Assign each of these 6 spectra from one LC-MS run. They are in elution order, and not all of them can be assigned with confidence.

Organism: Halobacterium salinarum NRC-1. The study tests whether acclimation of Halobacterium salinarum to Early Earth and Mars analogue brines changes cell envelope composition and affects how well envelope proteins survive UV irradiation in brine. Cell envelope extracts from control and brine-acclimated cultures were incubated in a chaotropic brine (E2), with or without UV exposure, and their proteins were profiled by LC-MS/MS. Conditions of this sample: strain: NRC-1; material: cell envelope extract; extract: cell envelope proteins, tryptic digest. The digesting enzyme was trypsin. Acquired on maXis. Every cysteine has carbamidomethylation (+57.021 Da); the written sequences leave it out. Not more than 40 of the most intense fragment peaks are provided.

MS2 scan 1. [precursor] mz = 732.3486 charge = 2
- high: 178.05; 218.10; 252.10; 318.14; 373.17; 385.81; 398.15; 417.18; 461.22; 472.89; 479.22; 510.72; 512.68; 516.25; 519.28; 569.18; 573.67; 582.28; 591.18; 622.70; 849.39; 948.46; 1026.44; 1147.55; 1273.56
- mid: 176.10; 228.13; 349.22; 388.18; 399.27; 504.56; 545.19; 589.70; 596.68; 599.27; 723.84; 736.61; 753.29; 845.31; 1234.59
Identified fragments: 519.28 [y5], 849.39 [y8], 948.46 [y9], 1147.55 [y11], 1234.59 [y12], 388.18 [b4], 723.84 [precursor-NH3++]
Top hit: TQSAQVSQDETAAK, high

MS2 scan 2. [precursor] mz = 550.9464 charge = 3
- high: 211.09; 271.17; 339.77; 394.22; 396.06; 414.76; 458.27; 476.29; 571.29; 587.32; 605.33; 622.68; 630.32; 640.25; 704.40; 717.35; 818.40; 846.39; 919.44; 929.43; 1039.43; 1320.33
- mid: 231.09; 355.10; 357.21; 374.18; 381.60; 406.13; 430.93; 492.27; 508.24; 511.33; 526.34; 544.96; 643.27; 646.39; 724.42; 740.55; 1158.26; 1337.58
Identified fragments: 476.29 [y4], 605.33 [y5], 704.40 [y6], 630.32 [b6], 717.35 [b7], 846.39 [b8], 271.17 [y2-NH3], 458.27 [y4-H2O], 587.32 [y5-H2O], 394.22 [y7-H2O++], 929.43 [b9-H2O], 818.40 [a8]
Top hit: TRVESGSETVESTLR, high

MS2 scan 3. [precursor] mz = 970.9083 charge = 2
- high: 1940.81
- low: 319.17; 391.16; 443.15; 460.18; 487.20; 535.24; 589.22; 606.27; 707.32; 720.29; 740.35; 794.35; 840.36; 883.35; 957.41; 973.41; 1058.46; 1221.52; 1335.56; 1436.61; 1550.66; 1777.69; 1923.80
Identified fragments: 319.17 [y3], 535.24 [y5], 606.27 [y6], 707.32 [y7], 794.35 [y8], 957.41 [y9], 1058.46 [y10], 1221.52 [y11], 1436.61 [y13], 1550.66 [y14], 840.36 [y15++], 391.16 [b3], 720.29 [b6], 883.35 [b7], 1335.56 [b11], 487.20 [b4-H2O], 589.22 [b5-NH3], 1777.69 [b16-NH3], 1940.81 [precursor]
Top hit: FNENTNYTYSTASEDGK, very high

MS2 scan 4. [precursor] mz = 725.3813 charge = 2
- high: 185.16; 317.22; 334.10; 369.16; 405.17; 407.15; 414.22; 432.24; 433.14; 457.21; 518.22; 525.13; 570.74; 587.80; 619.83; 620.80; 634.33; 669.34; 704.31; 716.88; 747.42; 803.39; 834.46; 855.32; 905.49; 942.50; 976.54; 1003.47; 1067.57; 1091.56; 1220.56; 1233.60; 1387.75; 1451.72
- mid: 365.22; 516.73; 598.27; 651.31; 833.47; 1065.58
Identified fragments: 317.22 [y3], 833.47 [y8], 365.22 [y7-NH3++], 1220.56 [y12-NH3], 457.21 [b4-H2O], 185.16 [a2], 716.88 [precursor-NH3++]
Top hit: IVM[Oxidation]DAASITTNGLK, low

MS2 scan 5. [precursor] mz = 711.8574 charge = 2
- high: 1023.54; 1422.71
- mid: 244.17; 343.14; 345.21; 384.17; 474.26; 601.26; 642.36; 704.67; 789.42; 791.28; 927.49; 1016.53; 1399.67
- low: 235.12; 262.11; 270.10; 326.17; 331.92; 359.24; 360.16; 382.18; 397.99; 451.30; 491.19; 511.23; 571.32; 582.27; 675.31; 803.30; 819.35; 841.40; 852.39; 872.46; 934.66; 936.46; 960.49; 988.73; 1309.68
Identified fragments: 359.24 [y3], 571.32 [y5], 642.36 [y6], 789.42 [y7], 1023.54 [y9], 852.39 [b8], 382.18 [b7-H2O++], 1422.71 [precursor]
Top hit: DGNLPHFAPDAIR, high

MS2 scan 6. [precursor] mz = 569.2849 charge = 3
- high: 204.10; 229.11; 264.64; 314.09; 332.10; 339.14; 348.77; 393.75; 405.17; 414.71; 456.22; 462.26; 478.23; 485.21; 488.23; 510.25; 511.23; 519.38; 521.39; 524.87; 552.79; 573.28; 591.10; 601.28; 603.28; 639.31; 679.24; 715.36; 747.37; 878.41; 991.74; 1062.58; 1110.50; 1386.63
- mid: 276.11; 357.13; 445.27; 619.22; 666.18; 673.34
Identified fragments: 462.26 [y4], 878.41 [y8], 552.79 [y10++], 715.36 [b7], 573.28 [y5-H2O]
Top hit: SDVQTALLDATESDLK, high